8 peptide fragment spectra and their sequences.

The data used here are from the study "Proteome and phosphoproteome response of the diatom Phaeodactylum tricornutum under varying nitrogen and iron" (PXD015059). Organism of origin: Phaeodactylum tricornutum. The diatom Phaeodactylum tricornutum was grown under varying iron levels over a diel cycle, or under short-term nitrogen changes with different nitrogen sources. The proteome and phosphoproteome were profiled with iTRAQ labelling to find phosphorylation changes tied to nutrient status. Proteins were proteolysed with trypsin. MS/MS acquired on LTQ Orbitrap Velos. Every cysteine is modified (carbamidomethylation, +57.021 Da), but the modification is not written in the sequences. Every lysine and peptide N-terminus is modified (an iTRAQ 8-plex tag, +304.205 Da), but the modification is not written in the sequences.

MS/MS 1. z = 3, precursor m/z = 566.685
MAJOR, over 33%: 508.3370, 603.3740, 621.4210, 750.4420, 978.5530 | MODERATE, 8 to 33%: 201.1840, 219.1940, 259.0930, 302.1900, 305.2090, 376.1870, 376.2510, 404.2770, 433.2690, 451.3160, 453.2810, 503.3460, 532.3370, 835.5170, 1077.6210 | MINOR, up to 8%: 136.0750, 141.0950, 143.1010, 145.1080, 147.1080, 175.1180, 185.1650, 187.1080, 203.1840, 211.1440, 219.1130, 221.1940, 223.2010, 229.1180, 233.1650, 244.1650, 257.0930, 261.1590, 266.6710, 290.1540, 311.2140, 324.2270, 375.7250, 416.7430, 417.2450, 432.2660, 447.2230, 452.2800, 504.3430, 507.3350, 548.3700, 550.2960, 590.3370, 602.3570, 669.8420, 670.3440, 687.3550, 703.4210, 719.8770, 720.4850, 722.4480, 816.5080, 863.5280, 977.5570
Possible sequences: {"AGVAFLDVIGK": 0.99}
Assigned peaks: 219.1130: internal-AF, 229.1180: internal-LD, 233.1650: internal-FL-CO, 261.1590: internal-FL, 305.2090: intact tag, 311.2140: y3++, 376.1870: internal-FLD, 376.2510: b1, 433.2690: b2, 447.2230: internal-AFLD, 451.3160: y1, 504.3430: a3, 508.3370: y2, 532.3370: b3, 603.3740: b4, 621.4210: y3, 720.4850: y4, 722.4480: a5, 750.4420: b5, 835.5170: y5, 863.5280: b6, 978.5530: b7, 1077.6210: b8

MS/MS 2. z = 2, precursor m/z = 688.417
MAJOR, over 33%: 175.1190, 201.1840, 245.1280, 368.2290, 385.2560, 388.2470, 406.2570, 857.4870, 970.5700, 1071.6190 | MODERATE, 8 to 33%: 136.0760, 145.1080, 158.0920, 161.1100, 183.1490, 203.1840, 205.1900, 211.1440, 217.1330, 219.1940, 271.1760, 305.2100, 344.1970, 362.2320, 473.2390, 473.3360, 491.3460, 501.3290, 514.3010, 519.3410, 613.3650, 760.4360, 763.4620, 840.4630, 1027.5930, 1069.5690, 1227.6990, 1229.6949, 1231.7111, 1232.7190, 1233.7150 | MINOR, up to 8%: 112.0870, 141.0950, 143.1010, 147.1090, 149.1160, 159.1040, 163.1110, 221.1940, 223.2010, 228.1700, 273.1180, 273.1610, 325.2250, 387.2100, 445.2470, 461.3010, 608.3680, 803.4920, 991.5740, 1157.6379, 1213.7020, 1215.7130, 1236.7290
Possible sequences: {"TLPFVEPLR": 0.99}
Assigned peaks: 112.0870: R-NH3 immonium, 158.0920: y1-NH3, 175.1190: y1, 183.1490: internal-LP-CO, 211.1440: internal-LP, 217.1330: internal-PF-CO, 245.1280: internal-PF, 271.1760: y2-NH3, 305.2100: intact tag, 344.1970: internal-PFV, 368.2290: y3-NH3, 385.2560: y3, 406.2570: b1, 473.2390: internal-PFVE, 491.3460: a2, 501.3290: b2-H2O, 514.3010: y4, 519.3410: b2, 613.3650: y5, 760.4360: y6, 763.4620: b4, 840.4630: y7-NH3, 857.4870: y7, 970.5700: y8, 991.5740: b6

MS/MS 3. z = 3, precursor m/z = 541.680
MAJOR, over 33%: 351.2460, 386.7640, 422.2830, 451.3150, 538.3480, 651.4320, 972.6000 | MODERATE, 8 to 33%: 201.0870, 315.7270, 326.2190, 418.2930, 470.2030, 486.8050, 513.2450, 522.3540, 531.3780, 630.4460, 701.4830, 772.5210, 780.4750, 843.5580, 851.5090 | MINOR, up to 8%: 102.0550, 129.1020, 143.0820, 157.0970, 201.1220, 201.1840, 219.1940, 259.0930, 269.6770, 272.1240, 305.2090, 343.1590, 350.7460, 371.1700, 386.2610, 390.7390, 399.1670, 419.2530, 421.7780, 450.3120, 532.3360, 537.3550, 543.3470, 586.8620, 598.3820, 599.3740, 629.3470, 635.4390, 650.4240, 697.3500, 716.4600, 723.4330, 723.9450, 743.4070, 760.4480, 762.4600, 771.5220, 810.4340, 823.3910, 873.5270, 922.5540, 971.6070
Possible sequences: {"LLVAAAEISK": 0.99}
Assigned peaks: 102.0550: E immonium, 143.0820: internal-AA, 201.0870: internal-AE, 201.1220: internal-IS, 269.6770: y2++, 272.1240: internal-AAE, 305.2090: intact tag, 326.2190: y3++, 343.1590: internal-AAAE, 390.7390: y4++, 418.2930: b1, 451.3150: y1, 531.3780: b2, 538.3480: y2, 630.4460: b3, 651.4320: y3, 701.4830: b4, 762.4600: y4-H2O, 772.5210: b5, 780.4750: y4, 843.5580: b6, 851.5090: y5, 922.5540: y6, 972.6000: b7

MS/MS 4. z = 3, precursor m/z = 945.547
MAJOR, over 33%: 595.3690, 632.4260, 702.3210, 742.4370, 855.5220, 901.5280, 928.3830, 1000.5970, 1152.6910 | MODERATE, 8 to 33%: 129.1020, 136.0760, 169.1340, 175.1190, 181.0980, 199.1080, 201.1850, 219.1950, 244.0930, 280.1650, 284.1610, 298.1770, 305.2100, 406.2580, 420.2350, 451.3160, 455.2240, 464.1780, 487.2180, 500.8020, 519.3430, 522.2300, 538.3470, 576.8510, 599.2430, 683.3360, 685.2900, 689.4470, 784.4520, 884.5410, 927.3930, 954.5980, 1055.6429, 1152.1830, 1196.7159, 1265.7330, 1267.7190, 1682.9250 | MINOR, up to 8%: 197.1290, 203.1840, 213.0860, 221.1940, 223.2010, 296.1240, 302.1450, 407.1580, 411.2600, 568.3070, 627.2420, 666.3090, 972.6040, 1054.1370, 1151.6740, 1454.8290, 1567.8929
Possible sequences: {"TILGPDVPVSGNLDPTVLFGSK": 0.99}
Assigned peaks: 169.1340: internal-VP-CO, 181.0980: internal-PT-H2O, 197.1290: internal-VP, 199.1080: internal-PT, 213.0860: internal-PD, 280.1650: internal-PTV-H2O, 284.1610: internal-PVS, 298.1770: internal-PTV, 305.2100: intact tag, 406.2580: b1, 411.2600: internal-PTVL, 451.3160: y1, 455.2240: internal-PVSGN, 519.3430: b2, 538.3470: y2, 568.3070: internal-PVSGNL, 576.8510: y8++, 595.3690: y3, 632.4260: b3, 689.4470: b4, 742.4370: y4, 855.5220: y5, 901.5280: b6, 954.5980: y6, 972.6040: a7, 1000.5970: b7, 1055.6429: y7, 1152.6910: y8, 1196.7159: b9, 1265.7330: b10-H2O, 1267.7190: y9, 1567.8929: b13, 1682.9250: b14

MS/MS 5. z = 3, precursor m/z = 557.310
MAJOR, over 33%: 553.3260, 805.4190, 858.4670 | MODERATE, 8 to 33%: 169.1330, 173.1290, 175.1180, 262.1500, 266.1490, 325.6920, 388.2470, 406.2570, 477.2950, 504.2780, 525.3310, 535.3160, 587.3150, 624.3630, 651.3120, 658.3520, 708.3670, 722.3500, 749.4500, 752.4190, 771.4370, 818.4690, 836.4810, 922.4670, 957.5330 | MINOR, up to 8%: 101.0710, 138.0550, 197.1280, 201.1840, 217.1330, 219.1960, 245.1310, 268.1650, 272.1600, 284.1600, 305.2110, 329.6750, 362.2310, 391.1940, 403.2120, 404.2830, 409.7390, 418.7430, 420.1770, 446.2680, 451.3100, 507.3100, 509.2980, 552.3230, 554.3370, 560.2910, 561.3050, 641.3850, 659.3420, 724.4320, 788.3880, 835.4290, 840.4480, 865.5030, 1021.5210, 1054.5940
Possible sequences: {"TAFQIPFDATVR": 0.99}
Assigned peaks: 101.0710: Q immonium, 175.1180: y1, 272.1600: internal-ATV, 305.2110: intact tag, 403.2120: y7++, 406.2570: b1, 446.2680: y4, 477.2950: b2, 624.3630: b3, 708.3670: y6, 752.4190: b4, 788.3880: y7-NH3, 805.4190: y7, 865.5030: b5

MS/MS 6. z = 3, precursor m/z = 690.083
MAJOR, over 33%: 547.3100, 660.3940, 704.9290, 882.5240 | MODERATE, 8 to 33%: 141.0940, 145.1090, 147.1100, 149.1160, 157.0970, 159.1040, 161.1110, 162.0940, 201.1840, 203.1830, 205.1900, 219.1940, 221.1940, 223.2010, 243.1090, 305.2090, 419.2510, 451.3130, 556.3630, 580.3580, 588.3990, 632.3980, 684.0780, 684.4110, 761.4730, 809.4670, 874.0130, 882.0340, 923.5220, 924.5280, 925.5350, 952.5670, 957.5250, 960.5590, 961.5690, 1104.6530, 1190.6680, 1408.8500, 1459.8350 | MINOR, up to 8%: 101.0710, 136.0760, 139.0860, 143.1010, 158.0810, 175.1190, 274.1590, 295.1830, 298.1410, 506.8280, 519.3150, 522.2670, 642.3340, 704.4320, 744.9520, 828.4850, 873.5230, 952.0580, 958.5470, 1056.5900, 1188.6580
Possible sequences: {"NQIPAEVKEK": 0.90}
Assigned peaks: 101.0710: Q immonium, 305.2090: intact tag, 419.2510: b1, 451.3130: y1, 506.8280: y3++, 519.3150: a2, 547.3100: b2, 556.3630: y4++, 580.3580: y2, 632.3980: a3, 660.3940: b3, 684.0780: precursor-H2O+++, 684.4110: precursor-NH3+++, 704.9290: y7++, 744.9520: b8++, 761.4730: y8++, 809.4670: b9++, 828.4850: b5, 957.5250: b6, 958.5470: internal-PAEVKE, 1056.5900: b7, 1408.8500: y7

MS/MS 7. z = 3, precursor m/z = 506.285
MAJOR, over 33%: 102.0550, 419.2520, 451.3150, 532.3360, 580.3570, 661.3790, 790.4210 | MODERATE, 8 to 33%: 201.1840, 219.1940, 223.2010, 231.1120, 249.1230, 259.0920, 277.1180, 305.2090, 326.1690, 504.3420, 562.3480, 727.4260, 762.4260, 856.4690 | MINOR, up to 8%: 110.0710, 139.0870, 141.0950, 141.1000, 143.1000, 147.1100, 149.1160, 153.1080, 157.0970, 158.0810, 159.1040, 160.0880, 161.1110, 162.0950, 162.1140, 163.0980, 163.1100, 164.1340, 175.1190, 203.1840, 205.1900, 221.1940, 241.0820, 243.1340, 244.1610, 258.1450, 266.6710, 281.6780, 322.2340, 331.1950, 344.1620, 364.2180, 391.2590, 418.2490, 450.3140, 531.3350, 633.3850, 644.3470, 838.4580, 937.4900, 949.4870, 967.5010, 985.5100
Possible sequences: {"NIEEFEK": 0.99}
Assigned peaks: 102.0550: E immonium, 241.0820: internal-EE-H2O, 243.1340: internal-IE, 249.1230: internal-EF-CO, 259.0920: internal-EE, 277.1180: internal-EF, 281.6780: y2-H2O++, 305.2090: intact tag, 364.2180: y3++, 391.2590: a1, 419.2520: b1, 451.3150: y1, 504.3420: a2, 532.3360: b2, 562.3480: y2-H2O, 580.3570: y2, 633.3850: a3, 644.3470: b3-NH3, 661.3790: b3, 727.4260: y3, 762.4260: a4, 790.4210: b4, 838.4580: y4-H2O, 856.4690: y4, 937.4900: b5, 967.5010: y5-H2O, 985.5100: y5

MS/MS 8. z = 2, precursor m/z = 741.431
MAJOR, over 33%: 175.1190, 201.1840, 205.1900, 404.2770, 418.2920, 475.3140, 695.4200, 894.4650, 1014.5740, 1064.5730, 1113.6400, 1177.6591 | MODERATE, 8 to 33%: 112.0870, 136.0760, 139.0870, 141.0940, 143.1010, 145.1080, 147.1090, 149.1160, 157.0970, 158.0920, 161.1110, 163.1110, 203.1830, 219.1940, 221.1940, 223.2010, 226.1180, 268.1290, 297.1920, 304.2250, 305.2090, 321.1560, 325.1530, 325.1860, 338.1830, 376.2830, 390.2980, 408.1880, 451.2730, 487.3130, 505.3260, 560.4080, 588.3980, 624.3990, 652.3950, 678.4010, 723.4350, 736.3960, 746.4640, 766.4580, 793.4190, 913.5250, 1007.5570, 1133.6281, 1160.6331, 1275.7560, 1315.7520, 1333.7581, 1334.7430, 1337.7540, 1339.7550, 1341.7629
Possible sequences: {"LGITGPSTIYR": 0.99}
Assigned peaks: 112.0870: R-NH3 immonium, 136.0760: Y immonium, 158.0920: y1-NH3, 175.1190: y1, 321.1560: y2-NH3, 338.1830: y2, 390.2980: a1, 418.2920: b1, 451.2730: y3, 475.3140: b2, 560.4080: a3, 588.3980: b3, 736.3960: y6, 746.4640: b5, 793.4190: y7, 894.4650: y8, 1007.5570: y9, 1064.5730: y10